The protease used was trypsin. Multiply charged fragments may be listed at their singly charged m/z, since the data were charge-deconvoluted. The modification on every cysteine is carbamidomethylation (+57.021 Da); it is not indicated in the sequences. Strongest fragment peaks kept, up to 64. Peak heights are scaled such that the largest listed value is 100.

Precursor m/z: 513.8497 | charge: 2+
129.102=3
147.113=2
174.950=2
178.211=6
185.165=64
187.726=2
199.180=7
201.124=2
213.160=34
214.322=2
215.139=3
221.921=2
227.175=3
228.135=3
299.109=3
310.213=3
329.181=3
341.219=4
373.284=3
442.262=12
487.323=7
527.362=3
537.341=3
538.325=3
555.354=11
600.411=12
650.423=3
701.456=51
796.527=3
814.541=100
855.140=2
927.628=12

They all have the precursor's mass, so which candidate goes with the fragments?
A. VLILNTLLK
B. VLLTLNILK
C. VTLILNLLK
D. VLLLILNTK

B

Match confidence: 99%
Annotated peaks: 129.102: y1-H2O, 147.113: y1, 185.165: a2, 199.180: internal LL-CO, 213.160: b2, 215.139: internal LT, 227.175: internal LL, 228.135: internal LN, 329.181: internal TLN, 341.219: internal LNI, 373.284: y3, 487.323: y4, 600.411: y5, 701.456: y6, 796.527: y7-H2O, 814.541: y7, 927.628: y8